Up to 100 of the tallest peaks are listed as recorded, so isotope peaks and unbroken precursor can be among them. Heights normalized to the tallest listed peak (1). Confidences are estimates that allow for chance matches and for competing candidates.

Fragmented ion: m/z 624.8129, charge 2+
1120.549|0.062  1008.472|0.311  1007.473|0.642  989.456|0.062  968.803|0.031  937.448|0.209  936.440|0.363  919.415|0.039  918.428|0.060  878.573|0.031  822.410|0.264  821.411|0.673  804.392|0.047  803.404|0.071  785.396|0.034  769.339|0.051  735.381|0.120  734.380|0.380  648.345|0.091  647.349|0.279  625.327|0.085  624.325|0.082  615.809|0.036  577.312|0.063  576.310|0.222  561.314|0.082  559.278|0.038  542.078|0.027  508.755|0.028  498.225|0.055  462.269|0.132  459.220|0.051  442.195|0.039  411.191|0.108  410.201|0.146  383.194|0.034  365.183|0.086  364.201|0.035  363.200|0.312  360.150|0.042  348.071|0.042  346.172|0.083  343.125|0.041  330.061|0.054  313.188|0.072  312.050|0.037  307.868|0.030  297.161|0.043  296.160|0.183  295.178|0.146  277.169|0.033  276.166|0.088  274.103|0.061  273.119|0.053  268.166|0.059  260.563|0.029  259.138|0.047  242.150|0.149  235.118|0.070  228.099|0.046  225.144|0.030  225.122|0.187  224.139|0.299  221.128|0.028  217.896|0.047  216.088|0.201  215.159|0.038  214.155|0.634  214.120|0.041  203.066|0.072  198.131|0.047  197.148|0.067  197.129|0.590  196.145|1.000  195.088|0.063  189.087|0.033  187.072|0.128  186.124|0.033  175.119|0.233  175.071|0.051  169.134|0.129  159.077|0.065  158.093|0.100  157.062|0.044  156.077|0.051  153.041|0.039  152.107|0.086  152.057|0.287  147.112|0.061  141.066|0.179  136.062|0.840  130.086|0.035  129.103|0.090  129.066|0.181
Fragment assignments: 821.411 y8+ | 1007.473 y10+ | 214.155 a2+ | 734.380 y7+ | 936.440 y9+ | 363.200 y3+ | 1008.472 y10+ 13C | 224.139 b2-H2O+ | 647.349 y6+ | 822.410 y8+ 13C | 175.119 y1+ | 576.310 y5+ | 937.448 y9+ 13C | 225.122 b2-NH3+ | 296.160 b3-NH3+ | 141.066 internal SA-H2O | 242.150 b2+ | 295.178 b3-H2O+ | 410.201 b4-H2O+ | 462.269 y4+ | 187.072 internal AD | 735.381 y7+ 13C | 411.191 b4-NH3+ | 158.093 y1-NH3+ | 276.166 y2+ | 346.172 y3-NH3+ | 313.188 b3+ | 203.066 internal DS | 803.404 y8-H2O+ | 159.077 internal SA | 577.312 y5+ 13C | 1120.549 y11+ | 989.456 y10-H2O+ | 274.103 internal ADS | 918.428 y9-H2O+ | 498.225 b5-NH3+ | 273.119 internal SAN | 175.071 internal SS | 804.392 y8-NH3+ | 259.138 y2-NH3+ | 157.062 internal SS-H2O | 297.161 b3-NH3+ 13C | 360.150 internal SSAN | 214.120 internal NV | 919.415 y9-NH3+ | 559.278 y5-NH3+ | 215.159 a2+ 13C | 615.809 p-H2O++ | 364.201 y3+ 13C | 186.124 internal NV-CO | 189.087 internal ST | 277.169 y2+ 13C | 225.144 b2-H2O+ 13C
Rank 1: QLADSSANVSTR
Conf.: near certain
Formula: C49H85N17O21
Precursor mass error: +0.5 ppm
Cleavages seen: 11 of 11
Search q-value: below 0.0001
Protein's organism: Proteus mirabilis
Neutral mass: 1247.611 Da
Order not shown by the fragments: none

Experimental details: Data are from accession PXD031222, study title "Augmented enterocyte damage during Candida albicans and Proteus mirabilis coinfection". Species in the dataset: Candida albicans and Proteus mirabilis HI4320. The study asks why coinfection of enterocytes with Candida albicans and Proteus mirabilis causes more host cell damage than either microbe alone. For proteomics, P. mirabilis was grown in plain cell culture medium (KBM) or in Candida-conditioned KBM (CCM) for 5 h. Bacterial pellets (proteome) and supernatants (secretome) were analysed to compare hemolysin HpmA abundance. Conditions of this sample: strain: HI4320; medium: KBM cell culture medium; treatment: none (unconditioned medium); time: 5 h. Enzyme used for proteolysis: trypsin. The experiment used Q Exactive HF as its mass spectrometer.